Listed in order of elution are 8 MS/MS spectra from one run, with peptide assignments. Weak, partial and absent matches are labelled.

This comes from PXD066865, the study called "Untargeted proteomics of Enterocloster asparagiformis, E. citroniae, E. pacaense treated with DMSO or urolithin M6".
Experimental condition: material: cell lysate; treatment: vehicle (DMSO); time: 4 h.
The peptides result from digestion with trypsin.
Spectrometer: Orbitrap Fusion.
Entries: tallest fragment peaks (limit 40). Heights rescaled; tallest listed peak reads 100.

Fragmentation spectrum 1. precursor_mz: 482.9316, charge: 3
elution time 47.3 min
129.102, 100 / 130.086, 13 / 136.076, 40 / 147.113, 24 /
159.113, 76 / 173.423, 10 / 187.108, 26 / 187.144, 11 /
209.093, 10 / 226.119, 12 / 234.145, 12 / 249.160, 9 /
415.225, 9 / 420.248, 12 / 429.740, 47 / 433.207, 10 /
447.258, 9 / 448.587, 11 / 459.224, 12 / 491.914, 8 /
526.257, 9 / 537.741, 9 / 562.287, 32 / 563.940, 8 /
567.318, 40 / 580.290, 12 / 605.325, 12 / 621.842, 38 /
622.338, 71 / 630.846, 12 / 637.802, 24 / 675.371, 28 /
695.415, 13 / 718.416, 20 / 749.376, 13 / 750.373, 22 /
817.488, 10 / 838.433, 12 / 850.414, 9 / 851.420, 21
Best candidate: SVQEK(cm)VLNDTKK (about even)
Measured neutral mass: 1445.773 Da
Marked peaks:
129.102, 100 "y1-H2O" / 130.086, 13 "y1-NH3" / 136.076, 40 "?" / 147.113, 24 "y1" /
159.113, 76 "a2" / 173.423, 10 "?" / 187.108, 26 "b2" / 187.144, 11 "?" /
209.093, 10 "?" / 226.119, 12 "?" / 234.145, 12 "?" / 249.160, 9 "?" /
415.225, 9 "?" / 420.248, 12 "?" / 429.740, 47 "?" / 433.207, 10 "?" /
447.258, 9 "?" / 448.587, 11 "?" / 459.224, 12 "int(NDTK)" / 491.914, 8 "?" /
526.257, 9 "?" / 537.741, 9 "?" / 562.287, 32 "?" / 563.940, 8 "?" /
567.318, 40 "?" / 580.290, 12 "?" / 605.325, 12 "y5" / 621.842, 38 "y10-H2O++" /
622.338, 71 "y10-NH3++" / 630.846, 12 "y10++" / 637.802, 24 "?" / 675.371, 28 "?" /
695.415, 13 "?" / 718.416, 20 "y6" / 749.376, 13 "?" / 750.373, 22 "?" /
817.488, 10 "y7" / 838.433, 12 "?" / 850.414, 9 "?" / 851.420, 21 "?"

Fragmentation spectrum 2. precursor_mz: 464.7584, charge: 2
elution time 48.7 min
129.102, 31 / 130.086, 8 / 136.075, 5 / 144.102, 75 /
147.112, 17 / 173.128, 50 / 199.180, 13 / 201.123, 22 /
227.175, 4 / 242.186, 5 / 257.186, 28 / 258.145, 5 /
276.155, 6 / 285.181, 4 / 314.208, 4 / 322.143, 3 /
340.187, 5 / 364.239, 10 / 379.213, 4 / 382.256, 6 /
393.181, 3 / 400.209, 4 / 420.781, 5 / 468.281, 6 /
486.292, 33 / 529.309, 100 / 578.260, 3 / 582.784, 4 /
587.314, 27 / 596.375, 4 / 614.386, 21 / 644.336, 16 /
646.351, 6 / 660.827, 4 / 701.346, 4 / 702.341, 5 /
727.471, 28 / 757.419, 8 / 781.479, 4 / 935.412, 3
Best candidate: not identified
Measured neutral mass: 927.502 Da

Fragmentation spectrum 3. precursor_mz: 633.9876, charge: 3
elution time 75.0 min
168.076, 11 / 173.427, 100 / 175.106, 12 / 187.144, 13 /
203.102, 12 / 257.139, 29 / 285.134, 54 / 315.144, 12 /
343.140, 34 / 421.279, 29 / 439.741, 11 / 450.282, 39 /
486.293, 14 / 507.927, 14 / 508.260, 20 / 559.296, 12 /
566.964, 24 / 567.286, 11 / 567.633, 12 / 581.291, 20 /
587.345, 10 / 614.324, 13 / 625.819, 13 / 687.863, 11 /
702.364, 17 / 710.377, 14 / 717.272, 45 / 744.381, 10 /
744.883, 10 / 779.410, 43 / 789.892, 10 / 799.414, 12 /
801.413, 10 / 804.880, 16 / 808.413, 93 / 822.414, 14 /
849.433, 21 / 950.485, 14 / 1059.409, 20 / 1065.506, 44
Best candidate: no peptide assigned
Measured neutral mass: 1898.941 Da

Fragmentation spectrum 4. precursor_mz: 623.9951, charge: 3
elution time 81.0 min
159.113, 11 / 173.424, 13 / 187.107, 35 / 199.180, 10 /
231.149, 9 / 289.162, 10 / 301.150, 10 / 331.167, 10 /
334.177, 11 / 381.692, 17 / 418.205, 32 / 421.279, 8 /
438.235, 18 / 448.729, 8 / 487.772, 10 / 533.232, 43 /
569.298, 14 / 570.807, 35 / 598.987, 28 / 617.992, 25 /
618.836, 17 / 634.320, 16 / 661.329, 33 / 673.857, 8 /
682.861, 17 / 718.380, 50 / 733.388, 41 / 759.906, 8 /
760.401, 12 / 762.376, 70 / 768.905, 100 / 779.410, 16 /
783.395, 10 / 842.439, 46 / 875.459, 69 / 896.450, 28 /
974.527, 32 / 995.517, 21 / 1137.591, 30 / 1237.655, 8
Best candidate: K(cm)FTAQVYVLTKDEGGR (more likely than not)
Measured neutral mass: 1868.963 Da
Marked peaks:
159.113, 11 "a1" / 173.424, 13 "?" / 187.107, 35 "?" / 199.180, 10 "?" /
231.149, 9 "?" / 289.162, 10 "y3" / 301.150, 10 "int(TAQ)" / 331.167, 10 "y6++" /
334.177, 11 "b2" / 381.692, 17 "y7++" / 418.205, 32 "y4" / 421.279, 8 "?" /
438.235, 18 "y8++" / 448.729, 8 "b7++" / 487.772, 10 "y9++" / 533.232, 43 "y5" /
569.298, 14 "y10++" / 570.807, 35 "?" / 598.987, 28 "?" / 617.992, 25 "p-H2O+++" /
618.836, 17 "y11++" / 634.320, 16 "b5" / 661.329, 33 "y6" / 673.857, 8 "y12-H2O++" /
682.861, 17 "y12++" / 718.380, 50 "y13++" / 733.388, 41 "b6" / 759.906, 8 "y14-H2O++" /
760.401, 12 "y14-H2O++ 13C" / 762.376, 70 "y7" / 768.905, 100 "y14++" / 779.410, 16 "?" /
783.395, 10 "?" / 842.439, 46 "y15++" / 875.459, 69 "y8" / 896.450, 28 "b7" /
974.527, 32 "y9" / 995.517, 21 "b8" / 1137.591, 30 "y10" / 1237.655, 8 "?"

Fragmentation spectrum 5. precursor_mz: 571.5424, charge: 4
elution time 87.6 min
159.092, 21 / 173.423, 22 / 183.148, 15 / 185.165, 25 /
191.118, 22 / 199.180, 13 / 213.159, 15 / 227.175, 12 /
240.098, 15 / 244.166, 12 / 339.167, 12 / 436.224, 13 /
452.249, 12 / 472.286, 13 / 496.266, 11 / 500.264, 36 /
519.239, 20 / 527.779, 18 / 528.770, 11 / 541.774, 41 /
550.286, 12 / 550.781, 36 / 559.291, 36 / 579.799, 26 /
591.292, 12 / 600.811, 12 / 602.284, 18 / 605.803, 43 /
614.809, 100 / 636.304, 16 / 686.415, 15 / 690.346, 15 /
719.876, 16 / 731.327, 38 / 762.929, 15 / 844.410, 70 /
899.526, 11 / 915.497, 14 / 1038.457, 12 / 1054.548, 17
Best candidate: RLSVYHDQTQPLIEYYEK via the M+1 peak (highly likely)
Calculated monoisotopic mass: 2281.1379 Da
Share of listed intensity explained: 49%
Bond coverage: 6 of 17
Protein: Adenylate kinase (adk, C0CVG6)
Measured neutral mass: 2282.140 Da (M+1 peak)
Order not shown by the fragments: R1-D7, Q8-T9, P11-L12, Y15-K18
Marked peaks:
159.092, 21 "?" / 173.423, 22 "?" / 183.148, 15 "?" / 185.165, 25 "?" /
191.118, 22 "?" / 199.180, 13 "int(LI-CO)" / 213.159, 15 "?" / 227.175, 12 "int(LI)" /
240.098, 15 "?" / 244.166, 12 "?" / 339.167, 12 "?" / 436.224, 13 "b7++" /
452.249, 12 "?" / 472.286, 13 "?" / 496.266, 11 "?" / 500.264, 36 "?" /
519.239, 20 "?" / 527.779, 18 "y8++" / 528.770, 11 "?" / 541.774, 41 "b9-H2O++" /
550.286, 12 "?" / 550.781, 36 "b9++" / 559.291, 36 "?" / 579.799, 26 "?" /
591.292, 12 "?" / 600.811, 12 "?" / 602.284, 18 "y4" / 605.803, 43 "b10-H2O++" /
614.809, 100 "b10++" / 636.304, 16 "?" / 686.415, 15 "?" / 690.346, 15 "?" /
719.876, 16 "b12++" / 731.327, 38 "y5" / 762.929, 15 "?" / 844.410, 70 "y6" /
899.526, 11 "?" / 915.497, 14 "?" / 1038.457, 12 "?" / 1054.548, 17 "y8"

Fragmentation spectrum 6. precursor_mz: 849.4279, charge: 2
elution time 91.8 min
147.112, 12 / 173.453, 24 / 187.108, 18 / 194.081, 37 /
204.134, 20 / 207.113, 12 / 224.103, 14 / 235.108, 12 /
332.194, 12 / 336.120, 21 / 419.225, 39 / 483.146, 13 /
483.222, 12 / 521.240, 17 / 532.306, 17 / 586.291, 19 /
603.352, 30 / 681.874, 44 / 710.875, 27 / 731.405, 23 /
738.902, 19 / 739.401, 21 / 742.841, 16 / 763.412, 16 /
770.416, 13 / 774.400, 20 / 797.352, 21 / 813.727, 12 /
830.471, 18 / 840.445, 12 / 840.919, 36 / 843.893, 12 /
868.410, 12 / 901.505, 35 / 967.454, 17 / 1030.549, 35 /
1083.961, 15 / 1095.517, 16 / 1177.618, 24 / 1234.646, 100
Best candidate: no reliable match
Measured neutral mass: 1696.841 Da

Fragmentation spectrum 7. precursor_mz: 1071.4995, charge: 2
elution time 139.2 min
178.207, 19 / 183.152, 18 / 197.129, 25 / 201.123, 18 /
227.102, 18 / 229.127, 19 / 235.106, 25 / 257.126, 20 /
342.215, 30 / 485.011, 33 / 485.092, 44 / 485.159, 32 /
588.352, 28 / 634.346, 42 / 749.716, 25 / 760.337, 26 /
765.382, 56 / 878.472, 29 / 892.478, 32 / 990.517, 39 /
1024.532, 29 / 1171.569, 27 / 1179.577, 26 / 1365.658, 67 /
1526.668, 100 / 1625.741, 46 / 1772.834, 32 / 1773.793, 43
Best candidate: LGAGAFVC[+58.0055]GEETALMTSIEGK (highly likely)
Measured neutral mass: 2140.984 Da
Marked peaks:
178.207, 19 "?" / 183.152, 18 "?" / 197.129, 25 "?" / 201.123, 18 "int(SI)" /
227.102, 18 "?" / 229.127, 19 "?" / 235.106, 25 "?" / 257.126, 20 "int(GAGA)" /
342.215, 30 "?" / 485.011, 33 "?" / 485.092, 44 "?" / 485.159, 32 "?" /
588.352, 28 "?" / 634.346, 42 "y6" / 749.716, 25 "?" / 760.337, 26 "?" /
765.382, 56 "y7" / 878.472, 29 "y8" / 892.478, 32 "?" / 990.517, 39 "?" /
1024.532, 29 "?" / 1171.569, 27 "?" / 1179.577, 26 "y11" / 1365.658, 67 "y13" /
1526.668, 100 "y14" / 1625.741, 46 "y15" / 1772.834, 32 "y16" / 1773.793, 43 "?"

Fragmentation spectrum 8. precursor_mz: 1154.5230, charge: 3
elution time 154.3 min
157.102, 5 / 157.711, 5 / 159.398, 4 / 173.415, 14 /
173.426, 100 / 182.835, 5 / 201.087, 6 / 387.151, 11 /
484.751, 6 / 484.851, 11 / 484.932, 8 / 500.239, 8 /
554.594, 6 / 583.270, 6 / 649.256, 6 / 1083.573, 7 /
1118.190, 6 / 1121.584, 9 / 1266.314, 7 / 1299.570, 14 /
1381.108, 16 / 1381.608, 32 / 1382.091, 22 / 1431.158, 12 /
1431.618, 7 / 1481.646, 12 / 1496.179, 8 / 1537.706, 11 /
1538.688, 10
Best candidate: AEGELTVYGSC[+58.0055]EEEYLSAAC[+58.0055]QNFEKLYGIK via the M+1 peak (about even)
Measured neutral mass: 3460.547 Da (M+1 peak)
Marked peaks:
157.102, 5 "?" / 157.711, 5 "?" / 159.398, 4 "?" / 173.415, 14 "?" /
173.426, 100 "?" / 182.835, 5 "?" / 201.087, 6 "b2" / 387.151, 11 "b4" /
484.751, 6 "?" / 484.851, 11 "?" / 484.932, 8 "?" / 500.239, 8 "b5" /
554.594, 6 "?" / 583.270, 6 "b6-H2O" / 649.256, 6 "?" / 1083.573, 7 "?" /
1118.190, 6 "?" / 1121.584, 9 "?" / 1266.314, 7 "?" / 1299.570, 14 "y22++" /
1381.108, 16 "y23++" / 1381.608, 32 "y23++ 13C" / 1382.091, 22 "?" / 1431.158, 12 "?" /
1431.618, 7 "?" / 1481.646, 12 "?" / 1496.179, 8 "?" / 1537.706, 11 "y26++" /
1538.688, 10 "?"